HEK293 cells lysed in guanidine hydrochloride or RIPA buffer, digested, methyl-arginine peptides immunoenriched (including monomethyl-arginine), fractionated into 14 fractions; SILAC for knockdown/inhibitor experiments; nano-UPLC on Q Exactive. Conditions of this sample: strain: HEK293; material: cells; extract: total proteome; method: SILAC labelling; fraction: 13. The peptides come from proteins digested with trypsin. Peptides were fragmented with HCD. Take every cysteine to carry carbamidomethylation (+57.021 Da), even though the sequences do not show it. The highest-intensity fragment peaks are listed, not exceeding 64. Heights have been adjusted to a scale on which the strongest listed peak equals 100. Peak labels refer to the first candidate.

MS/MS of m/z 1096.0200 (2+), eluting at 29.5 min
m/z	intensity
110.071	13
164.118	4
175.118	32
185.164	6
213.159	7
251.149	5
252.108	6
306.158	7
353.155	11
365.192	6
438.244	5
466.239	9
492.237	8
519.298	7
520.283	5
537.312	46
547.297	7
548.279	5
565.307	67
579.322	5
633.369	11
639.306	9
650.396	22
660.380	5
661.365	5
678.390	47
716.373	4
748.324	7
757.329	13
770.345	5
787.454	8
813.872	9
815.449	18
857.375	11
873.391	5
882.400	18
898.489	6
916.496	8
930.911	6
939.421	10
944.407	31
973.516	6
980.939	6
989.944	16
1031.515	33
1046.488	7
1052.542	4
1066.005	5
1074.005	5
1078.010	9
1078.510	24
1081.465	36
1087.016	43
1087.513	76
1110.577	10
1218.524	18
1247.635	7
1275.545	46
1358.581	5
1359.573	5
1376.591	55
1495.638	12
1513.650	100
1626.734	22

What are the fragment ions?
y12 (1513.650), precursor-NH3^2 (1087.513), b5 (565.307), y11 (1376.591), b6 (678.390), y10 (1275.545), a5 (537.312), precursor-H2O^2 (1087.016), y8 (1081.465), y1 (175.118), y7 (944.407), y13 (1626.734), a6 (650.396), y14^2 (882.400), y9 (1218.524), b7 (815.449), y16^2 (989.944), y12^2 (757.329), imm. H (110.071), y12-H2O (1495.638), int. TNH (353.155), y6 (857.375), b10 (1110.577), y15^2 (939.421), int. LTNH (466.239), y4 (639.306), y13^2 (813.872), y3 (492.237), a7 (787.454), b8 (916.496), y17^2 (1046.488), b2 (213.159), b11 (1247.635), y12-H2O^2 (748.324), b5-H2O (547.297), y2 (306.158), b8-H2O (898.489), y15-NH3^2 (930.911), y16-H2O^2 (980.939), a2 (185.164), b9 (973.516), int. NH (252.108), int. NHI (365.192), y11-NH3 (1359.573), y5 (770.345), y11-H2O (1358.581), b5-NH3 (548.279), b6-NH3 (661.365), b6-H2O (660.380), y14-H2O^2 (873.391), int. HI (251.149)

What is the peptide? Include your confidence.
VLTNHIHTGHHSSMFWMR, probability 0.99

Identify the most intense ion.
The peak at m/z 1513.650 is y12: the last 12 residues (HTGHHSSMFWMR), charge 1+.

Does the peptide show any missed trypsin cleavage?
None were missed.

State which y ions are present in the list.
y1, y2, y3, y4, y5, y6, y7, y8, y9, y10, y11, y12, y13, y14, y15, y16 and y17.